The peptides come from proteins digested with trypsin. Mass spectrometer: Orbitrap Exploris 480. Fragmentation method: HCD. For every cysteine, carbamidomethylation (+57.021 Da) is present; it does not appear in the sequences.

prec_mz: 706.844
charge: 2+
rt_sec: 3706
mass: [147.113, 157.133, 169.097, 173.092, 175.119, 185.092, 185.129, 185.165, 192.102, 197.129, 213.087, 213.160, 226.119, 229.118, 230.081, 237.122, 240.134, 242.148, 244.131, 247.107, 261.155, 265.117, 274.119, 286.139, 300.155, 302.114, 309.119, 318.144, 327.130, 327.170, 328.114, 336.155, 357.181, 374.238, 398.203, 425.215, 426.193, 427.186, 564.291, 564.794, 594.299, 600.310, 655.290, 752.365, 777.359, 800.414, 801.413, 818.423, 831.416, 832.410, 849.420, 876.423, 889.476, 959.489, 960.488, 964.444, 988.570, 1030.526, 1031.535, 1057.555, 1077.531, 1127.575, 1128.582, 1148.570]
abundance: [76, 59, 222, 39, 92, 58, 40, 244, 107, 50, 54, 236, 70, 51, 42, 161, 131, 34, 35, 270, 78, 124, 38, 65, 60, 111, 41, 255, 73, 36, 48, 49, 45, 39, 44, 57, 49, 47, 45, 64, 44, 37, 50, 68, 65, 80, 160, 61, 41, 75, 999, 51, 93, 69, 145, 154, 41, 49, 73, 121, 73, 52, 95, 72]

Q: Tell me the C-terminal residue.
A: Residue: arginine (R).

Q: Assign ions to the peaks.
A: 175.119 -> y1 +R | 594.299 -> y5 | 752.365 -> y7 +SA | 849.420 -> y8 +P | 425.215 -> y8^2+ | 964.444 -> y9 +D | 1077.531 -> y10 +L | 1148.570 -> y11 +A | 265.117 -> b2 +YT | 336.155 -> b3 +A | 831.416 -> y8-H2O | 247.107 -> b2-H2O | 318.144 -> b3-H2O | 237.122 -> a2 | 157.133 -> AL-CO internal | 173.092 -> TA internal | 185.092 -> PS internal | 185.129 -> AL internal | 213.087 -> DP internal | 229.118 -> LD internal | 300.155 -> ALD internal

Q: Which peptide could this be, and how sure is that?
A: YTALDPSAGNFTR 99%

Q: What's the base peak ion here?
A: Peak at m/z 849.420, assigned y8: the last 8 residues (PSAGNFTR), charge 1+.

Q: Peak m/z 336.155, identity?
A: m/z 336.155 is labelled b3, which refers to the first 3 residues (YTA), charge 1+.